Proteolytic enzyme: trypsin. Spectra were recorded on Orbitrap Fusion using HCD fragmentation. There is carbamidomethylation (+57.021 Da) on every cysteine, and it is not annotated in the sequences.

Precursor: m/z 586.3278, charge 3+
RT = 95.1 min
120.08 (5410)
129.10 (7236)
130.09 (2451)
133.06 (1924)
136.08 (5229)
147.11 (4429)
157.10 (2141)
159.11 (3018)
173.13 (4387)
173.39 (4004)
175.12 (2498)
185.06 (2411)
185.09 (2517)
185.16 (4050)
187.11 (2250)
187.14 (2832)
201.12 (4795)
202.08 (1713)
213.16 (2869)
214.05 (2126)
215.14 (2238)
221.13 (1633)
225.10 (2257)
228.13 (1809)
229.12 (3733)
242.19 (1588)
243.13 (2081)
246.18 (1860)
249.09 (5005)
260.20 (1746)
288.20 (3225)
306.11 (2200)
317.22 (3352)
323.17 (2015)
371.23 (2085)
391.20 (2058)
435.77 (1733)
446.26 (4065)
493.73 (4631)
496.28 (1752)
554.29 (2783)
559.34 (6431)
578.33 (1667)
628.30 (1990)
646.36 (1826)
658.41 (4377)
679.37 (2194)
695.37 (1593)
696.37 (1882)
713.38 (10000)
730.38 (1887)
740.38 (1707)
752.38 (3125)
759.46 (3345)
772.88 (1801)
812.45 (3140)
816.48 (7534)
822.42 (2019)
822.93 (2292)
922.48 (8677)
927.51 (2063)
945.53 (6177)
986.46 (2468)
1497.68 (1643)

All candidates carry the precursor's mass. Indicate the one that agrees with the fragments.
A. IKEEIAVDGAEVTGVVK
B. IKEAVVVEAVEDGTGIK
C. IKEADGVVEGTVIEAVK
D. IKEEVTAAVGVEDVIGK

C - IKEADGVVEGTVIEAVK.

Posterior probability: 99%
Explained peaks:
  713.38 b7
  816.48 y8
  129.10 y1-H2O
  559.34 y5
  945.53 y9
  147.11 y1
  658.41 y6
  446.26 y4
  317.22 y3
  759.46 y7
  812.45 b8
  159.11 y3++
  130.09 y1-NH3
  371.23 b3
  927.51 y9-H2O
  246.18 y2
  695.37 b7-H2O
  242.19 b2